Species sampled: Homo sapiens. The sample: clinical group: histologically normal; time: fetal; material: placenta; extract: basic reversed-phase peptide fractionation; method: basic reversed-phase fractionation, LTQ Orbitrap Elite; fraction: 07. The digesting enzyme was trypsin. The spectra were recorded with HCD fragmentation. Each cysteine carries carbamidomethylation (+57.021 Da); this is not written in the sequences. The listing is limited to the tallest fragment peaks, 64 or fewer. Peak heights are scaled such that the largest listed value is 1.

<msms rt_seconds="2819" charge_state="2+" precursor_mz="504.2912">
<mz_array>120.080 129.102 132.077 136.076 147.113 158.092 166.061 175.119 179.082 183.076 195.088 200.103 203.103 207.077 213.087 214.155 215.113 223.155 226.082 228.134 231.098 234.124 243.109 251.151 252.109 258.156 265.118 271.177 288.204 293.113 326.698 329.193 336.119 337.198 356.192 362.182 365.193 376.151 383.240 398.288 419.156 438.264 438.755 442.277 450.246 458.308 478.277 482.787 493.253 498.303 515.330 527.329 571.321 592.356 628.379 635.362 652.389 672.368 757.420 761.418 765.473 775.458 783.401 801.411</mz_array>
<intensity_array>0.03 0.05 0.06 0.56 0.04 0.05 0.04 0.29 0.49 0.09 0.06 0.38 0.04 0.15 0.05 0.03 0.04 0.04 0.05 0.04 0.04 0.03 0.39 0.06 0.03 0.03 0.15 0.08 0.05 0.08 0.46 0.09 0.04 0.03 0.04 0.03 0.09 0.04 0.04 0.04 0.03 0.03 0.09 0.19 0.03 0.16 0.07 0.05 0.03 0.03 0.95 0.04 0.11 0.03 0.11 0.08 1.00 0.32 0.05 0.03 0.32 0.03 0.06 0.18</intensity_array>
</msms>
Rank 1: (+43.01)-AQIHGGILR - 0.99
Mods: carbamylation on the N-terminus
Calculated mass: 1006.5672 Da
Precursor mass error: +0.6 ppm
Explained intensity: 53%
Protein's organism: Homo sapiens
Measured neutral mass: 1006.568 Da
Peak labels:
175.119 y1
288.204 y2
458.308 y4
515.330 y5
652.389 y6
326.698 y6^2
765.473 y7
383.240 y7^2
243.109 b2
356.192 b3
493.253 b4
158.092 y1-NH3
271.177 y2-NH3
498.303 y5-NH3
635.362 y6-NH3
438.755 y8-NH3^2
226.082 b2-NH3
215.113 a2
195.088 internal HG
223.155 internal IH-CO
228.134 internal GGI
251.151 internal IH
252.109 internal HGG
365.193 internal IHGG